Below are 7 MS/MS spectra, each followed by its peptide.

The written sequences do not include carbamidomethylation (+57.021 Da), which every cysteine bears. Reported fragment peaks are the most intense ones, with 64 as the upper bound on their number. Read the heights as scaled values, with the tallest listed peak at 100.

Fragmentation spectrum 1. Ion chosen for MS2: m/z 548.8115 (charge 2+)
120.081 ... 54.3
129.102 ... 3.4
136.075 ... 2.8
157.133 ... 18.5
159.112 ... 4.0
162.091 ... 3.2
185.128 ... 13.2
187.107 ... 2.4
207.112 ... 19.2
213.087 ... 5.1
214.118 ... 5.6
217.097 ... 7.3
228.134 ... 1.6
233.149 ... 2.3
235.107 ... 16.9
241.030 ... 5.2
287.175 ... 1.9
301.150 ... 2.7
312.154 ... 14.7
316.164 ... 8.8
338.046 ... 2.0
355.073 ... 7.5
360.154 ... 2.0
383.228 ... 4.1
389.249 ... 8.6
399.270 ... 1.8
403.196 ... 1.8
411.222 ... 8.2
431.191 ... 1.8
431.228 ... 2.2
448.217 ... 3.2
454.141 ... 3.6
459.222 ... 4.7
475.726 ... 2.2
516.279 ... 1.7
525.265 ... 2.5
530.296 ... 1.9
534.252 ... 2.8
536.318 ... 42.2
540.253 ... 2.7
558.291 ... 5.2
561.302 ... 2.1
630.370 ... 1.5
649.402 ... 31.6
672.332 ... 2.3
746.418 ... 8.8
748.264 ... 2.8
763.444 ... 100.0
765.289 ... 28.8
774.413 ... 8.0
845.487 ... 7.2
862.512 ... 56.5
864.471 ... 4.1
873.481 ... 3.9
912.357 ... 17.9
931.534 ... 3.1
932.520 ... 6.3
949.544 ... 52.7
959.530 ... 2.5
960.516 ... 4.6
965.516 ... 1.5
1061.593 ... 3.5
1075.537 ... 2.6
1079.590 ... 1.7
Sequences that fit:
1) FSVNLFRTL (near certain, 99%)
Peak assignments:
120.081 ... 54.3 (F immonium)
129.102 ... 3.4 (?)
136.075 ... 2.8 (?)
157.133 ... 18.5 (?)
159.112 ... 4.0 (int SV-CO)
162.091 ... 3.2 (?)
185.128 ... 13.2 (?)
187.107 ... 2.4 (int SV)
207.112 ... 19.2 (a2)
213.087 ... 5.1 (?)
214.118 ... 5.6 (int VN)
217.097 ... 7.3 (b2-H2O)
228.134 ... 1.6 (int NL)
233.149 ... 2.3 (y2)
235.107 ... 16.9 (b2)
241.030 ... 5.2 (?)
287.175 ... 1.9 (?)
301.150 ... 2.7 (int SVN)
312.154 ... 14.7 (?)
316.164 ... 8.8 (b3-H2O)
338.046 ... 2.0 (?)
355.073 ... 7.5 (?)
360.154 ... 2.0 (?)
383.228 ... 4.1 (?)
389.249 ... 8.6 (y3)
399.270 ... 1.8 (?)
403.196 ... 1.8 (?)
411.222 ... 8.2 (?)
431.191 ... 1.8 (b4-NH3)
431.228 ... 2.2 (?)
448.217 ... 3.2 (b4)
454.141 ... 3.6 (?)
459.222 ... 4.7 (?)
475.726 ... 2.2 (?)
516.279 ... 1.7 (?)
525.265 ... 2.5 (?)
530.296 ... 1.9 (?)
534.252 ... 2.8 (?)
536.318 ... 42.2 (y4)
540.253 ... 2.7 (?)
558.291 ... 5.2 (?)
561.302 ... 2.1 (b5)
630.370 ... 1.5 (?)
649.402 ... 31.6 (y5)
672.332 ... 2.3 (?)
746.418 ... 8.8 (y6-NH3)
748.264 ... 2.8 (?)
763.444 ... 100.0 (y6)
765.289 ... 28.8 (?)
774.413 ... 8.0 (?)
845.487 ... 7.2 (y7-NH3)
862.512 ... 56.5 (y7)
864.471 ... 4.1 (b7)
873.481 ... 3.9 (?)
912.357 ... 17.9 (?)
931.534 ... 3.1 (y8-H2O)
932.520 ... 6.3 (y8-NH3)
949.544 ... 52.7 (y8)
959.530 ... 2.5 (?)
960.516 ... 4.6 (?)
965.516 ... 1.5 (b8)
1061.593 ... 3.5 (?)
1075.537 ... 2.6 (?)
1079.590 ... 1.7 (?)

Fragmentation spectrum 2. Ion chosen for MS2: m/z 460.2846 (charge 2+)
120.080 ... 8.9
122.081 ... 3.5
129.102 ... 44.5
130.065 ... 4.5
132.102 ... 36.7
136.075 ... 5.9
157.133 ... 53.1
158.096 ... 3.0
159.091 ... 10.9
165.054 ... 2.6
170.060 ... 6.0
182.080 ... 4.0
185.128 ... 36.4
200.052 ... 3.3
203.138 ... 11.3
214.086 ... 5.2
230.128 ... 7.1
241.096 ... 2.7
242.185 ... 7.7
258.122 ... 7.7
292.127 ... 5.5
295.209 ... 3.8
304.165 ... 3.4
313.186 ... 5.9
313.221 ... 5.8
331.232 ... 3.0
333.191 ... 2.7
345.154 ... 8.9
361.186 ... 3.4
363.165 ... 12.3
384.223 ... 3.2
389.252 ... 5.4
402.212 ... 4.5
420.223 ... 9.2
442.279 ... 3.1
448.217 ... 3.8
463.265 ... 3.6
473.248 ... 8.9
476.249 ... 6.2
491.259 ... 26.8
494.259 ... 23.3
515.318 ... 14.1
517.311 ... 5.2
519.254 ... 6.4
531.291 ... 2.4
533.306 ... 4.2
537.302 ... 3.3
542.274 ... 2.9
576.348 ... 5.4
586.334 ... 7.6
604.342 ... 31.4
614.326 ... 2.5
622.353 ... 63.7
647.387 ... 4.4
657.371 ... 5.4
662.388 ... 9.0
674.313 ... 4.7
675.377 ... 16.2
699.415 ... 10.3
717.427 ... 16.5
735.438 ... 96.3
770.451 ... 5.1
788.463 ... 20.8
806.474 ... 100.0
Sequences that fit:
1) IAIKFGSAL (near certain, 99%)
Peak assignments:
120.080 ... 8.9 (F immonium)
122.081 ... 3.5 (?)
129.102 ... 44.5 (?)
130.065 ... 4.5 (?)
132.102 ... 36.7 (y1)
136.075 ... 5.9 (?)
157.133 ... 53.1 (a2)
158.096 ... 3.0 (?)
159.091 ... 10.9 (?)
165.054 ... 2.6 (?)
170.060 ... 6.0 (?)
182.080 ... 4.0 (?)
185.128 ... 36.4 (b2)
200.052 ... 3.3 (?)
203.138 ... 11.3 (y2)
214.086 ... 5.2 (?)
230.128 ... 7.1 (?)
241.096 ... 2.7 (?)
242.185 ... 7.7 (int IK)
258.122 ... 7.7 (?)
292.127 ... 5.5 (int FGS)
295.209 ... 3.8 (?)
304.165 ... 3.4 (?)
313.186 ... 5.9 (?)
313.221 ... 5.8 (int AIK)
331.232 ... 3.0 (?)
333.191 ... 2.7 (int KFG)
345.154 ... 8.9 (?)
361.186 ... 3.4 (?)
363.165 ... 12.3 (int FGSA)
384.223 ... 3.2 (?)
389.252 ... 5.4 (int IKF)
402.212 ... 4.5 (?)
420.223 ... 9.2 (int KFGS)
442.279 ... 3.1 (?)
448.217 ... 3.8 (?)
463.265 ... 3.6 (?)
473.248 ... 8.9 (?)
476.249 ... 6.2 (y5-H2O)
491.259 ... 26.8 (?)
494.259 ... 23.3 (y5)
515.318 ... 14.1 (?)
517.311 ... 5.2 (?)
519.254 ... 6.4 (?)
531.291 ... 2.4 (?)
533.306 ... 4.2 (?)
537.302 ... 3.3 (?)
542.274 ... 2.9 (?)
576.348 ... 5.4 (?)
586.334 ... 7.6 (?)
604.342 ... 31.4 (y6-H2O)
614.326 ... 2.5 (?)
622.353 ... 63.7 (y6)
647.387 ... 4.4 (?)
657.371 ... 5.4 (?)
662.388 ... 9.0 (?)
674.313 ... 4.7 (?)
675.377 ... 16.2 (?)
699.415 ... 10.3 (b7-H2O)
717.427 ... 16.5 (b7)
735.438 ... 96.3 (y7)
770.451 ... 5.1 (b8-H2O)
788.463 ... 20.8 (b8)
806.474 ... 100.0 (y8)

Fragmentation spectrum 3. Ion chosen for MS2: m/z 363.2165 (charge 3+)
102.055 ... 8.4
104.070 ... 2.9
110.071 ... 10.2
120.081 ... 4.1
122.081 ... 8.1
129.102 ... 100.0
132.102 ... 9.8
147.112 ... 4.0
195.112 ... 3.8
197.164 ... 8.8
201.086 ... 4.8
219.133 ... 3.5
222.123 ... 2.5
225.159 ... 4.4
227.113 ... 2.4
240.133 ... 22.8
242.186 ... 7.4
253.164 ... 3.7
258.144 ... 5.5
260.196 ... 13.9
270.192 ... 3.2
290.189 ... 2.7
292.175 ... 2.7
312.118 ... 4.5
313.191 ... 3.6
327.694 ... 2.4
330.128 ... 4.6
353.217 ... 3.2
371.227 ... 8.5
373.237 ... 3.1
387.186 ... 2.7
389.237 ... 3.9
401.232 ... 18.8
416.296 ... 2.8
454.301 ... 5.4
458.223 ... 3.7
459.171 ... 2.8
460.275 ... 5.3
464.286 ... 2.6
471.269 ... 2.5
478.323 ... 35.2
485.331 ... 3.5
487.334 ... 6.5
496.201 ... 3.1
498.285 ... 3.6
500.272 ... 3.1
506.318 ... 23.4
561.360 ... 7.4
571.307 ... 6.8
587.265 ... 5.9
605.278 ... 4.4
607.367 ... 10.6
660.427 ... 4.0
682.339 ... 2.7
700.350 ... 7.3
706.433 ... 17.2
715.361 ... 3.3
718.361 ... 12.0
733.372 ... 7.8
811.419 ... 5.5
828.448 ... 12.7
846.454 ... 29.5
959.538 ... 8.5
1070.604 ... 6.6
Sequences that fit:
1) KLKEEAEKL (near certain, 99%)
Peak assignments:
102.055 ... 8.4 (E immonium)
104.070 ... 2.9 (?)
110.071 ... 10.2 (?)
120.081 ... 4.1 (?)
122.081 ... 8.1 (?)
129.102 ... 100.0 (?)
132.102 ... 9.8 (y1)
147.112 ... 4.0 (?)
195.112 ... 3.8 (?)
197.164 ... 8.8 (?)
201.086 ... 4.8 (?)
219.133 ... 3.5 (?)
222.123 ... 2.5 (?)
225.159 ... 4.4 (b2-NH3)
227.113 ... 2.4 (?)
240.133 ... 22.8 (?)
242.186 ... 7.4 (b2)
253.164 ... 3.7 (?)
258.144 ... 5.5 (?)
260.196 ... 13.9 (y2)
270.192 ... 3.2 (?)
290.189 ... 2.7 (?)
292.175 ... 2.7 (?)
312.118 ... 4.5 (int EEA-H2O)
313.191 ... 3.6 (?)
327.694 ... 2.4 (?)
330.128 ... 4.6 (int EEA)
353.217 ... 3.2 (?)
371.227 ... 8.5 (y3-H2O)
373.237 ... 3.1 (?)
387.186 ... 2.7 (int KEE)
389.237 ... 3.9 (y3)
401.232 ... 18.8 (?)
416.296 ... 2.8 (?)
454.301 ... 5.4 (?)
458.223 ... 3.7 (int KEEA)
459.171 ... 2.8 (int EEAE)
460.275 ... 5.3 (y4)
464.286 ... 2.6 (?)
471.269 ... 2.5 (y8-H2O 2+)
478.323 ... 35.2 (?)
485.331 ... 3.5 (?)
487.334 ... 6.5 (?)
496.201 ... 3.1 (?)
498.285 ... 3.6 (?)
500.272 ... 3.1 (int LKEE)
506.318 ... 23.4 (?)
561.360 ... 7.4 (?)
571.307 ... 6.8 (y5-H2O)
587.265 ... 5.9 (?)
605.278 ... 4.4 (?)
607.367 ... 10.6 (?)
660.427 ... 4.0 (?)
682.339 ... 2.7 (?)
700.350 ... 7.3 (y6-H2O)
706.433 ... 17.2 (?)
715.361 ... 3.3 (?)
718.361 ... 12.0 (y6)
733.372 ... 7.8 (?)
811.419 ... 5.5 (b7-NH3)
828.448 ... 12.7 (b7)
846.454 ... 29.5 (y7)
959.538 ... 8.5 (y8)
1070.604 ... 6.6 (?)

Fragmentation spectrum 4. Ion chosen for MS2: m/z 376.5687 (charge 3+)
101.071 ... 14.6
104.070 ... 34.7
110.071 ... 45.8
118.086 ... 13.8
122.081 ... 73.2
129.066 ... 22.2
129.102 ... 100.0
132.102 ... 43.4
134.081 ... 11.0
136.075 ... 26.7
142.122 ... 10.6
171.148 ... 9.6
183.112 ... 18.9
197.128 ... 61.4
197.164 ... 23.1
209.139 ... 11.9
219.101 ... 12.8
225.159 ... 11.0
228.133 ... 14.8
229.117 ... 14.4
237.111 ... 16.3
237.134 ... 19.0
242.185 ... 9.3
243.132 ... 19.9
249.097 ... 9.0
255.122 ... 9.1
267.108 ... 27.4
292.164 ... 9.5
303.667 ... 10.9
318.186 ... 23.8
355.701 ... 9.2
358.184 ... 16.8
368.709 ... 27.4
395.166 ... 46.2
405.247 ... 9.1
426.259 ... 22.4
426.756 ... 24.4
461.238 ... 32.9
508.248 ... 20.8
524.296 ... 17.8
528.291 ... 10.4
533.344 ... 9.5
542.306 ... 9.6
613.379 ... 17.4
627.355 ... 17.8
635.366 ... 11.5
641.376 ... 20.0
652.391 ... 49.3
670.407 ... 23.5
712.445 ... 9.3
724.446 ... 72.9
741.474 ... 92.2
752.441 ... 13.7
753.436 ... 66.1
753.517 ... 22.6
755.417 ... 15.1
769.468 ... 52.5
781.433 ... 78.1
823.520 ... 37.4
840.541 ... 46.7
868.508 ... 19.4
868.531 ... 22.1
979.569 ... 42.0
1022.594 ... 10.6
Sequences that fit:
1) KLYKHVVQI (near certain, 99%)
Peak assignments:
101.071 ... 14.6 (Q immonium)
104.070 ... 34.7 (?)
110.071 ... 45.8 (H immonium)
118.086 ... 13.8 (?)
122.081 ... 73.2 (?)
129.066 ... 22.2 (?)
129.102 ... 100.0 (?)
132.102 ... 43.4 (y1)
134.081 ... 11.0 (?)
136.075 ... 26.7 (Y immonium)
142.122 ... 10.6 (?)
171.148 ... 9.6 (?)
183.112 ... 18.9 (?)
197.128 ... 61.4 (?)
197.164 ... 23.1 (?)
209.139 ... 11.9 (?)
219.101 ... 12.8 (?)
225.159 ... 11.0 (b2-NH3)
228.133 ... 14.8 (?)
229.117 ... 14.4 (?)
237.111 ... 16.3 (?)
237.134 ... 19.0 (?)
242.185 ... 9.3 (b2)
243.132 ... 19.9 (y2-NH3)
249.097 ... 9.0 (?)
255.122 ... 9.1 (?)
267.108 ... 27.4 (?)
292.164 ... 9.5 (?)
303.667 ... 10.9 (?)
318.186 ... 23.8 (?)
355.701 ... 9.2 (?)
358.184 ... 16.8 (?)
368.709 ... 27.4 (?)
395.166 ... 46.2 (?)
405.247 ... 9.1 (b3)
426.259 ... 22.4 (b7-NH3 2+)
426.756 ... 24.4 (?)
461.238 ... 32.9 (?)
508.248 ... 20.8 (?)
524.296 ... 17.8 (?)
528.291 ... 10.4 (int YKHV)
533.344 ... 9.5 (b4)
542.306 ... 9.6 (int LYKH)
613.379 ... 17.4 (?)
627.355 ... 17.8 (?)
635.366 ... 11.5 (?)
641.376 ... 20.0 (?)
652.391 ... 49.3 (b5-H2O)
670.407 ... 23.5 (b5)
712.445 ... 9.3 (?)
724.446 ... 72.9 (?)
741.474 ... 92.2 (a6)
752.441 ... 13.7 (b6-NH3)
753.436 ... 66.1 (?)
753.517 ... 22.6 (?)
755.417 ... 15.1 (?)
769.468 ... 52.5 (b6)
781.433 ... 78.1 (?)
823.520 ... 37.4 (?)
840.541 ... 46.7 (a7)
868.508 ... 19.4 (?)
868.531 ... 22.1 (b7)
979.569 ... 42.0 (b8-NH3)
1022.594 ... 10.6 (?)

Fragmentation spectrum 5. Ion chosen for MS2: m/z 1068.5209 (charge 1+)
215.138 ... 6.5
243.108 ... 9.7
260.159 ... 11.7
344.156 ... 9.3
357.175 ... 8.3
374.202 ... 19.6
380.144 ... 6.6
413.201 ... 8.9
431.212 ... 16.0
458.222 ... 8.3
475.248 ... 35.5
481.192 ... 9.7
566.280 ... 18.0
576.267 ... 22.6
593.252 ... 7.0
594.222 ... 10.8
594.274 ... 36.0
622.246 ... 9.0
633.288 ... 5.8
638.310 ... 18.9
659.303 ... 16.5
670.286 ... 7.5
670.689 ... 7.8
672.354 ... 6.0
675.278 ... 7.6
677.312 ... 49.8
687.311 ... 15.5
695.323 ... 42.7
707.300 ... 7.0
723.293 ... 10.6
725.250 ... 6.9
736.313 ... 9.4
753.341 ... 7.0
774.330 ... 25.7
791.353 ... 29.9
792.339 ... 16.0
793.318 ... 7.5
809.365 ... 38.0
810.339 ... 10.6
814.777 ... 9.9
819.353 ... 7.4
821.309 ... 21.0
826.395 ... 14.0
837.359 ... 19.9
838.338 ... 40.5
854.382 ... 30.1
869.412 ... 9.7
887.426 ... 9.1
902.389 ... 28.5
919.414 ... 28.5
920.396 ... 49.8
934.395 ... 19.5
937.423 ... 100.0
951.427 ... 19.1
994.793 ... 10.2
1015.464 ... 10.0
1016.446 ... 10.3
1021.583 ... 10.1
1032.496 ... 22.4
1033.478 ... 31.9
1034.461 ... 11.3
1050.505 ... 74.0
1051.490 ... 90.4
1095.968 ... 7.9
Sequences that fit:
1) TLTDYTNQL (near certain, 99%)
Peak assignments:
215.138 ... 6.5 (b2)
243.108 ... 9.7 (int NQ)
260.159 ... 11.7 (y2)
344.156 ... 9.3 (int TNQ)
357.175 ... 8.3 (?)
374.202 ... 19.6 (y3)
380.144 ... 6.6 (int TDY)
413.201 ... 8.9 (b4-H2O)
431.212 ... 16.0 (b4)
458.222 ... 8.3 (y4-NH3)
475.248 ... 35.5 (y4)
481.192 ... 9.7 (int TDYT)
566.280 ... 18.0 (a5)
576.267 ... 22.6 (b5-H2O)
593.252 ... 7.0 (?)
594.222 ... 10.8 (?)
594.274 ... 36.0 (b5)
622.246 ... 9.0 (?)
633.288 ... 5.8 (?)
638.310 ... 18.9 (y5)
659.303 ... 16.5 (?)
670.286 ... 7.5 (?)
670.689 ... 7.8 (?)
672.354 ... 6.0 (?)
675.278 ... 7.6 (?)
677.312 ... 49.8 (b6-H2O)
687.311 ... 15.5 (?)
695.323 ... 42.7 (b6)
707.300 ... 7.0 (?)
723.293 ... 10.6 (?)
725.250 ... 6.9 (?)
736.313 ... 9.4 (y6-NH3)
753.341 ... 7.0 (y6)
774.330 ... 25.7 (?)
791.353 ... 29.9 (b7-H2O)
792.339 ... 16.0 (b7-NH3)
793.318 ... 7.5 (?)
809.365 ... 38.0 (b7)
810.339 ... 10.6 (?)
814.777 ... 9.9 (?)
819.353 ... 7.4 (?)
821.309 ... 21.0 (?)
826.395 ... 14.0 (?)
837.359 ... 19.9 (y7-NH3)
838.338 ... 40.5 (?)
854.382 ... 30.1 (y7)
869.412 ... 9.7 (?)
887.426 ... 9.1 (?)
902.389 ... 28.5 (?)
919.414 ... 28.5 (b8-H2O)
920.396 ... 49.8 (b8-NH3)
934.395 ... 19.5 (?)
937.423 ... 100.0 (b8)
951.427 ... 19.1 (?)
994.793 ... 10.2 (?)
1015.464 ... 10.0 (?)
1016.446 ... 10.3 (?)
1021.583 ... 10.1 (?)
1032.496 ... 22.4 (?)
1033.478 ... 31.9 (?)
1034.461 ... 11.3 (?)
1050.505 ... 74.0 (p-H2O)
1051.490 ... 90.4 (p-NH3)
1095.968 ... 7.9 (?)

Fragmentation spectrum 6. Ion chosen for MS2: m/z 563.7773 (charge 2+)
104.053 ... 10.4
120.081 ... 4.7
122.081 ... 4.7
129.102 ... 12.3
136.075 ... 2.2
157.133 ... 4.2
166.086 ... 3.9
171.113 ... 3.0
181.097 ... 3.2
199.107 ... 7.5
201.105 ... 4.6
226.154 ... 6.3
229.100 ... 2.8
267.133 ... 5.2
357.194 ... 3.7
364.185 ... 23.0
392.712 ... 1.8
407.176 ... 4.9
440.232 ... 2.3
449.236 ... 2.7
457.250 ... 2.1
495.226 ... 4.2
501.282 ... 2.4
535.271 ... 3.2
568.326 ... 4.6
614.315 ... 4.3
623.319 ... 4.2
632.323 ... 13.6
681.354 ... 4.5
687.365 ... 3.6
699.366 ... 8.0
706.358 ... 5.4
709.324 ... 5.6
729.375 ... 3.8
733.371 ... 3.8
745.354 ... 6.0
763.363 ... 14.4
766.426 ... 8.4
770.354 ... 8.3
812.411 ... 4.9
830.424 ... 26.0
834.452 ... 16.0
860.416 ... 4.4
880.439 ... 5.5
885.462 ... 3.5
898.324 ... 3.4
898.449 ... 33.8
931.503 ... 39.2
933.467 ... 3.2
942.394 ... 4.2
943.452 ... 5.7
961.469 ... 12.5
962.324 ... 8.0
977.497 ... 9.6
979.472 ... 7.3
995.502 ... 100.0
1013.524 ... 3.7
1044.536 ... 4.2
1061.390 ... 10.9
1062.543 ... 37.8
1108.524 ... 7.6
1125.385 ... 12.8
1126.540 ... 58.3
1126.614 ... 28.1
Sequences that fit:
1) MPKM[Oxidation]KMPTF (near certain, 99%)
Peak assignments:
104.053 ... 10.4 (M immonium)
120.081 ... 4.7 (F immonium)
122.081 ... 4.7 (?)
129.102 ... 12.3 (?)
136.075 ... 2.2 (?)
157.133 ... 4.2 (?)
166.086 ... 3.9 (y1)
171.113 ... 3.0 (int PT-CO)
181.097 ... 3.2 (int PT-H2O)
199.107 ... 7.5 (int PT)
201.105 ... 4.6 (a2)
226.154 ... 6.3 (int PK)
229.100 ... 2.8 (b2)
267.133 ... 5.2 (y2)
357.194 ... 3.7 (b3)
364.185 ... 23.0 (y3)
392.712 ... 1.8 (?)
407.176 ... 4.9 (int M[Oxidation]KM)
440.232 ... 2.3 (b4-CH4SO)
449.236 ... 2.7 (?)
457.250 ... 2.1 (?)
495.226 ... 4.2 (y4)
501.282 ... 2.4 (int PKM[Oxidation]K)
535.271 ... 3.2 (int KM[Oxidation]KM)
568.326 ... 4.6 (b5-CH4SO)
614.315 ... 4.3 (b5-H2O)
623.319 ... 4.2 (y5)
632.323 ... 13.6 (b5)
681.354 ... 4.5 (?)
687.365 ... 3.6 (?)
699.366 ... 8.0 (b6-CH4SO)
706.358 ... 5.4 (y6-CH4SO)
709.324 ... 5.6 (?)
729.375 ... 3.8 (int PKM[Oxidation]KMP)
733.371 ... 3.8 (?)
745.354 ... 6.0 (b6-H2O)
763.363 ... 14.4 (b6)
766.426 ... 8.4 (?)
770.354 ... 8.3 (y6)
812.411 ... 4.9 (?)
830.424 ... 26.0 (?)
834.452 ... 16.0 (y7-CH4SO)
860.416 ... 4.4 (b7)
880.439 ... 5.5 (y7-H2O)
885.462 ... 3.5 (?)
898.324 ... 3.4 (?)
898.449 ... 33.8 (y7)
931.503 ... 39.2 (y8-CH4SO)
933.467 ... 3.2 (a8)
942.394 ... 4.2 (?)
943.452 ... 5.7 (b8-H2O)
961.469 ... 12.5 (b8)
962.324 ... 8.0 (?)
977.497 ... 9.6 (y8-H2O)
979.472 ... 7.3 (?)
995.502 ... 100.0 (y8)
1013.524 ... 3.7 (?)
1044.536 ... 4.2 (?)
1061.390 ... 10.9 (?)
1062.543 ... 37.8 (?)
1108.524 ... 7.6 (?)
1125.385 ... 12.8 (?)
1126.540 ... 58.3 (p)
1126.614 ... 28.1 (?)

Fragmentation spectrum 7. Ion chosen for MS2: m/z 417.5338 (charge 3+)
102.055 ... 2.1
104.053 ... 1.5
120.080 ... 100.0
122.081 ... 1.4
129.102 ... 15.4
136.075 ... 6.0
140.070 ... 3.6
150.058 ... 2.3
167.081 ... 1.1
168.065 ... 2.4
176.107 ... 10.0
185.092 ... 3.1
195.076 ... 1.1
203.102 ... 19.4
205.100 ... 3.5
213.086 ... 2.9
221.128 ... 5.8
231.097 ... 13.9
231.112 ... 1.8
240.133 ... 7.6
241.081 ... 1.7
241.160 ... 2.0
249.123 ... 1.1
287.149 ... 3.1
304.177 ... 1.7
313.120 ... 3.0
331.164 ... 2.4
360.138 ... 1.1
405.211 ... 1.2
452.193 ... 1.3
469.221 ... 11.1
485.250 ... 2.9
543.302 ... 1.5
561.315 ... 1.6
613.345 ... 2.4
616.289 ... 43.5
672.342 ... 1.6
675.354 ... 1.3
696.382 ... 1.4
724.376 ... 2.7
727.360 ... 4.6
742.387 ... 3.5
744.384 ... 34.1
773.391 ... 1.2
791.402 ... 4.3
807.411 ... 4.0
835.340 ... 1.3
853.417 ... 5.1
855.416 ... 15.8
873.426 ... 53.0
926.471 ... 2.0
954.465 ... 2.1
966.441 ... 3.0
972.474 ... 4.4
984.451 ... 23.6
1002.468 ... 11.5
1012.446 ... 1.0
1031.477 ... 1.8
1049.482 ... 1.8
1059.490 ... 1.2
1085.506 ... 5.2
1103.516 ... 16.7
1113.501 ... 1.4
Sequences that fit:
1) FTEEKFRYM (near certain, 99%)
Peak assignments:
102.055 ... 2.1 (E immonium)
104.053 ... 1.5 (M immonium)
120.080 ... 100.0 (F immonium)
122.081 ... 1.4 (?)
129.102 ... 15.4 (?)
136.075 ... 6.0 (Y immonium)
140.070 ... 3.6 (?)
150.058 ... 2.3 (y1)
167.081 ... 1.1 (?)
168.065 ... 2.4 (?)
176.107 ... 10.0 (?)
185.092 ... 3.1 (?)
195.076 ... 1.1 (?)
203.102 ... 19.4 (int TE-CO)
205.100 ... 3.5 (?)
213.086 ... 2.9 (int TE-H2O)
221.128 ... 5.8 (a2)
231.097 ... 13.9 (int TE)
231.112 ... 1.8 (b2-H2O)
240.133 ... 7.6 (?)
241.081 ... 1.7 (?)
241.160 ... 2.0 (?)
249.123 ... 1.1 (b2)
287.149 ... 3.1 (?)
304.177 ... 1.7 (int FR)
313.120 ... 3.0 (y2)
331.164 ... 2.4 (?)
360.138 ... 1.1 (int TEE)
405.211 ... 1.2 (int EKF)
452.193 ... 1.3 (y3-NH3)
469.221 ... 11.1 (y3)
485.250 ... 2.9 (?)
543.302 ... 1.5 (?)
561.315 ... 1.6 (int EKFR)
613.345 ... 2.4 (?)
616.289 ... 43.5 (y4)
672.342 ... 1.6 (?)
675.354 ... 1.3 (?)
696.382 ... 1.4 (?)
724.376 ... 2.7 (?)
727.360 ... 4.6 (y5-NH3)
742.387 ... 3.5 (?)
744.384 ... 34.1 (y5)
773.391 ... 1.2 (?)
791.402 ... 4.3 (?)
807.411 ... 4.0 (?)
835.340 ... 1.3 (?)
853.417 ... 5.1 (?)
855.416 ... 15.8 (y6-H2O)
873.426 ... 53.0 (y6)
926.471 ... 2.0 (?)
954.465 ... 2.1 (?)
966.441 ... 3.0 (?)
972.474 ... 4.4 (?)
984.451 ... 23.6 (y7-H2O)
1002.468 ... 11.5 (y7)
1012.446 ... 1.0 (?)
1031.477 ... 1.8 (?)
1049.482 ... 1.8 (?)
1059.490 ... 1.2 (?)
1085.506 ... 5.2 (y8-H2O)
1103.516 ... 16.7 (y8)
1113.501 ... 1.4 (?)

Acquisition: The study looks for mycobacterial peptides presented by HLA molecules on THP-1 macrophages infected with BCG, to find new tuberculosis vaccine antigens. HLA class I (W6/32) peptides were eluted from infected cells under several conditions (live or heat-killed BCG, with or without IFN-gamma plus anti-IL10, harvested at 1 or 7 days). Each sample was split into two HPLC fraction pools. Digestion: none; peptides measured without protease treatment. Spectra were acquired on Orbitrap Fusion Lumos.